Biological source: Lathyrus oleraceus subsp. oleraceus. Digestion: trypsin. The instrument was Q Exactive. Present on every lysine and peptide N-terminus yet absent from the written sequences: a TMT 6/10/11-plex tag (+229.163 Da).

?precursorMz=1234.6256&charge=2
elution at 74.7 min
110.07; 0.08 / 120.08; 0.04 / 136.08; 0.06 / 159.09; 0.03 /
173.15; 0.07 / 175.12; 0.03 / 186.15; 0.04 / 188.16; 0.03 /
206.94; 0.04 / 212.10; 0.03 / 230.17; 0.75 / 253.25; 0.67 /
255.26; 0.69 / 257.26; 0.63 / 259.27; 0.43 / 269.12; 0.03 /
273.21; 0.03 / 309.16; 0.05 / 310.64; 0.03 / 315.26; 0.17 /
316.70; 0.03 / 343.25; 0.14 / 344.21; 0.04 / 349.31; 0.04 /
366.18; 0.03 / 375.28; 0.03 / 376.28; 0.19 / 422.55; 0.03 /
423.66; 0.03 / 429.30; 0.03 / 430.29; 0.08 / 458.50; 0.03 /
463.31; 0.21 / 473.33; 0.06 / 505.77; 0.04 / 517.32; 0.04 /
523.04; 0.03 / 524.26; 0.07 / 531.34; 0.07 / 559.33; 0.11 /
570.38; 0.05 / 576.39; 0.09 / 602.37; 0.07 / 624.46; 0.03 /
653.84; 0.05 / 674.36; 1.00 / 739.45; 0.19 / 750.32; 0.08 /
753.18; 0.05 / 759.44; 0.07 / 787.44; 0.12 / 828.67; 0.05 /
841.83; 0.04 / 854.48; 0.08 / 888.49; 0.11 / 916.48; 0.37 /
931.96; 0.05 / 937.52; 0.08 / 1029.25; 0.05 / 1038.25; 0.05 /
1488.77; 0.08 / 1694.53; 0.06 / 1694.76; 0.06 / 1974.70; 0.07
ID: ISEDIEPPNGWM[Oxidation]DYLSK
Chance of being right: 0.99
Alternatives: none close
Modifications: oxidation on M12 | Elemental formula: C105[13C]8H172N22[15N]2O35S | Precursor mass error: +0.8 ppm | Matched intensity: 50% | Bonds covered: 11 of 16 | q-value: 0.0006
Peak labels: imm. Y = 136.08, imm. W = 159.09, tag ion = 230.17, internal PNG = 269.12, internal PPN = 309.16, a1 = 315.26, b1 = 343.25, internal PPNG = 366.18, y1 = 376.28, b2 = 430.29, y2 = 463.31, a3 = 531.34, b3 = 559.33, y3 = 576.39, b4 = 674.36, y4 = 739.45, a5 = 759.44, b5 = 787.44, y5 = 854.48, a6 = 888.49, b6 = 916.48, y6-CH4SO = 937.52, y11-CH4SO = 1488.77